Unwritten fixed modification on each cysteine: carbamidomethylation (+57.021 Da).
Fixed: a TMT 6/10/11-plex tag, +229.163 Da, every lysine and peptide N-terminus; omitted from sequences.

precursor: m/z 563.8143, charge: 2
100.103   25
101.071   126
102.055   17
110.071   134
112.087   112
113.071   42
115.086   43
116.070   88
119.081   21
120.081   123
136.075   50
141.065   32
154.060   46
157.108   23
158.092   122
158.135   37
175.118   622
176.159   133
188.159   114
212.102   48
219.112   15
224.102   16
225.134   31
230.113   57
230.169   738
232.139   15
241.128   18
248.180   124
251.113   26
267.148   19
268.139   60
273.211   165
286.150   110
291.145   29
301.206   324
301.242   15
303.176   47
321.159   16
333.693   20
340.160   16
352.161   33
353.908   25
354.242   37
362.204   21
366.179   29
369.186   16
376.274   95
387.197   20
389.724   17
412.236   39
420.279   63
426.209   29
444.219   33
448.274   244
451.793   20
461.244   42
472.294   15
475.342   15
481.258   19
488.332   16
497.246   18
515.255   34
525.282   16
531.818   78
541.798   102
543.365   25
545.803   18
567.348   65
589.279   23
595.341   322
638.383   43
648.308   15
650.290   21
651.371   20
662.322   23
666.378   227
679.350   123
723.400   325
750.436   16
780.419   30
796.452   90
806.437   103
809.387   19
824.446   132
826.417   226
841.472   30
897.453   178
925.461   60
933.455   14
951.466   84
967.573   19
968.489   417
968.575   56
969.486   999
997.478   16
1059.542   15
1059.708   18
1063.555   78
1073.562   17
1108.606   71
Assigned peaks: 230.169 cleaved tag; 175.118 y1; 723.400 b5; 301.206 b1; 595.341 b3; 448.274 b2; 666.378 b4; 826.417 y7; 273.211 a1; 824.446 b6; 101.071 immonium Q; 120.081 immonium F; 679.350 y6; 158.092 y1-NH3; 112.087 immonium R-NH3; 286.150 y2-NH3; 806.437 b6-H2O; 796.452 a6; 567.348 a3; 420.279 a2; 230.113 internal-AGT; 212.102 internal-AGT-H2O; 303.176 y2; 638.383 a4; 461.244 y4; 515.255 y5-NH3; 444.219 y4-NH3; 366.179 internal-FFA; 157.108 y1-H2O; 662.322 y6-NH3; 387.197 y3-NH3; 809.387 y7-NH3
Rank 1: AFFAGTQR 0.99
Calculated mass: 1125.6134 Da | Precursor error: +0.6 ppm | Matched intensity: 54% | Cleavages seen: 7 of 7 | Taxon: Nematostella vectensis | Observed mass: 1125.614 Da | Residues whose order the peaks leave open: none

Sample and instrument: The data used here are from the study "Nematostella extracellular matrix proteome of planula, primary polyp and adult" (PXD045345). Organism of origin: Nematostella vectensis. Conditions of this sample: material: decellularized mesoglea (extracellular matrix). Digestion enzyme: trypsin. Recorded on Q Exactive.